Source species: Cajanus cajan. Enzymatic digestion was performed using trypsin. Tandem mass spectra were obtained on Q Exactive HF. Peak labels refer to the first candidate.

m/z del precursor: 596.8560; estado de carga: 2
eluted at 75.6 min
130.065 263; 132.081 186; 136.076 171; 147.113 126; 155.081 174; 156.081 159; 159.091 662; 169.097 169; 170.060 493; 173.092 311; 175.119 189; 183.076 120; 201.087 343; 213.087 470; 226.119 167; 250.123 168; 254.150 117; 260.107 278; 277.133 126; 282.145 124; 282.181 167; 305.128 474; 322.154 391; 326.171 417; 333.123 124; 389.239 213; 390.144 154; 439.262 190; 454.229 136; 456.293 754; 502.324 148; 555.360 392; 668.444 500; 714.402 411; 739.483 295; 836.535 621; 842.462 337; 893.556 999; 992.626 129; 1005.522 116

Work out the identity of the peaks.
155.081 → int. GP
169.097 → int. PA
173.092 → a2
175.119 → y1
183.076 → b2-H2O
201.087 → b2
226.119 → int. GPA
254.150 → int. VGP
282.145 → b3-H2O
282.181 → int. PAL
439.262 → y4-NH3
454.229 → b5
456.293 → y4
555.360 → y5
668.444 → y6
739.483 → y7
836.535 → y8
893.556 → y9
992.626 → y10

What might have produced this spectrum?
EAVGPALVPALR (secure)
Likely interfering peptide: WYGAPDILEK/2 at m/z 596.31, with y1 147.113, y3 389.239, y4 502.324, y6 714.402, y8 842.462, y9 1005.522